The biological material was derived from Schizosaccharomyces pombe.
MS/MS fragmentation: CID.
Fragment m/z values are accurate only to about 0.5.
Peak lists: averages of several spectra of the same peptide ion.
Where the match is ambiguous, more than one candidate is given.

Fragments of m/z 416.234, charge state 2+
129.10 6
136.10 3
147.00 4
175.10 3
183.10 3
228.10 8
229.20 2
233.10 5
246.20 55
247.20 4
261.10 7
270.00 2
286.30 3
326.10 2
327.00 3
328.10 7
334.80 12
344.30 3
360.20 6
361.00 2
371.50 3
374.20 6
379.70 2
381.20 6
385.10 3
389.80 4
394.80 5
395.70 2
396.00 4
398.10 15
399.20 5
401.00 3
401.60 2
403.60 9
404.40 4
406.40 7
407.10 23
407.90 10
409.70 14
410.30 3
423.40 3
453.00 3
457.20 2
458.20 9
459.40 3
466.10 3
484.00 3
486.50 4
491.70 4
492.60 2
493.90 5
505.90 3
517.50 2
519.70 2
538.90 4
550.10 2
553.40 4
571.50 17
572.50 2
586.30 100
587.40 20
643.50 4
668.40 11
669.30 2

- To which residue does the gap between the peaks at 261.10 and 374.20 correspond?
  The spacing of 113.10 matches leucine or isoleucine (L/I), whose residue mass is 113.08.

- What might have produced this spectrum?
  YPLPDVK
Confidence: near certain

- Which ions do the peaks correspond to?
  y2 at 246.20; y4 at 458.20; y5 at 571.50; y6 at 668.40; y6 2+ at 334.80; b2 at 261.10; b3 at 374.20; b5 at 586.30; y1-H2O at 129.10; y2-H2O at 228.10; a2 at 233.10; parent-H2O 2+ at 407.10; y4 13C at 459.40; y5 13C at 572.50; b5 13C at 587.40; y6 13C at 669.30

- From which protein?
  SWI/SNF and RSC complexes subunit ssr4 (ssr4, Q9P7Y0), residues 166 to 172.